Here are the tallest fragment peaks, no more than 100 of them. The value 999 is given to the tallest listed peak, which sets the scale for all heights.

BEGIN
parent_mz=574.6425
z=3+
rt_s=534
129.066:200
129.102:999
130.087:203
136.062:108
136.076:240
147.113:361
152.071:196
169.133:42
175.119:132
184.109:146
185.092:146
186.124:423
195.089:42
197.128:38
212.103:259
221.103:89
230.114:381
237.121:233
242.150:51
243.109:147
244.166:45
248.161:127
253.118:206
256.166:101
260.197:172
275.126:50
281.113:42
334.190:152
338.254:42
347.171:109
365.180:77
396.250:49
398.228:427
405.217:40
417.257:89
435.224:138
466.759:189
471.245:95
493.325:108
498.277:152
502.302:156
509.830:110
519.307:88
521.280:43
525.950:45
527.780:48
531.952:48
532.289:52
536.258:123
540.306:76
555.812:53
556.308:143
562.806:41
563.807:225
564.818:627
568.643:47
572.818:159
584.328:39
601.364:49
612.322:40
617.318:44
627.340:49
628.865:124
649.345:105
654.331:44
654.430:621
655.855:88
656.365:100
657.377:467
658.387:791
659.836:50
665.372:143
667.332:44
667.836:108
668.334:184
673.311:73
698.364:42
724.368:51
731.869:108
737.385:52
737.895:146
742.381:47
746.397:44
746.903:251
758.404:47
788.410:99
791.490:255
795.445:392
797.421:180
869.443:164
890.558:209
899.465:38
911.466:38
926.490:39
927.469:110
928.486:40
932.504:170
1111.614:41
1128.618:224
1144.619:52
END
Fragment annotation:
* 147.113 = y1 +K
* 260.197 = y2 +L
* 502.302 = y4 +NQ
* 601.364 = y5 +V
* 658.387 = y6 +G
* 795.445 = y7 +H
* 398.228 = y7²⁺
* 932.504 = y8 +H
* 466.759 = y8²⁺
* 1144.619 = y10 +P(ox)V
* 572.818 = y10²⁺
* 665.372 = y12²⁺ +GK
* 746.903 = y13²⁺ +Y
* 797.421 = y14²⁺ +T
* 531.952 = y14³⁺
* 129.066 = b2 +GA
* 230.114 = b3 +T
* 927.469 = b9
* 667.836 = b13²⁺
* 731.869 = b14²⁺ +Q
* 788.410 = b15²⁺ +L
* 129.102 = y1-H2O
* 130.087 = y1-NH3
* 212.103 = b3-H2O
* 568.643 = parent-H2O³⁺
* 136.076 = Imm-Y
* 532.289 = y14³⁺ 13C
Assignment: GATYGKP(ox)VHHGVNQLK
Estimated confidence: unlikely, 25%

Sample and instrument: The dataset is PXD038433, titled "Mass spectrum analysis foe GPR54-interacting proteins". Material from Mus musculus was analysed. The sample: strain: RAW264.7; material: macrophage cell line whole-cell lysate; time: 20 minutes; extract: anti-Gpr54 immunoprecipitation, on-bead tryptic digest. The protein sample was treated with trypsin for digestion. Instrument: Q Exactive; fragmentation: HCD.